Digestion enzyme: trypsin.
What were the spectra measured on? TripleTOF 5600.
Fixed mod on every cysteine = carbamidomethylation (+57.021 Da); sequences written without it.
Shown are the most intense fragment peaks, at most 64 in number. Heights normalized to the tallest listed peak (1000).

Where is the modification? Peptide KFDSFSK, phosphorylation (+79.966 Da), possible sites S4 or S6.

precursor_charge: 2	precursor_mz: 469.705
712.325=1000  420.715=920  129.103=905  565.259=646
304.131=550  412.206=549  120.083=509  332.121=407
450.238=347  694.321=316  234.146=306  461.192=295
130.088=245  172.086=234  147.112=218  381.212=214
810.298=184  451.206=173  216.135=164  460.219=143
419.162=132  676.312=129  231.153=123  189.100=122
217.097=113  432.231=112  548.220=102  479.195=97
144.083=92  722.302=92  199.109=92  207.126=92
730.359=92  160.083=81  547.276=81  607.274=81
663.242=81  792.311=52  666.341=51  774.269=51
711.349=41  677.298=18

S4 is the modified position, so the peptide reads KFDS(+79.97)FSK. The assignment to S4 agrees with y2 at 234.146 and y3 at 381.212, while the assignment to S6 does not.

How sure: confident
Explained peaks:
ion	m/z
y6-H3PO4	712.325
parent-H3PO4^2	420.715
y1-H2O	129.103
y5-H3PO4	565.259
imm. F	120.083
y5^2	332.121
y4-H3PO4	450.238
b6-H3PO4	694.321
y2	234.146
parent-NH3^2	461.192
y1-NH3	130.088
y1	147.112
y3	381.212
y6	810.298
y2-H2O	216.135
b4-H3PO4	460.219
y4	548.220
y5	663.242
b6	792.311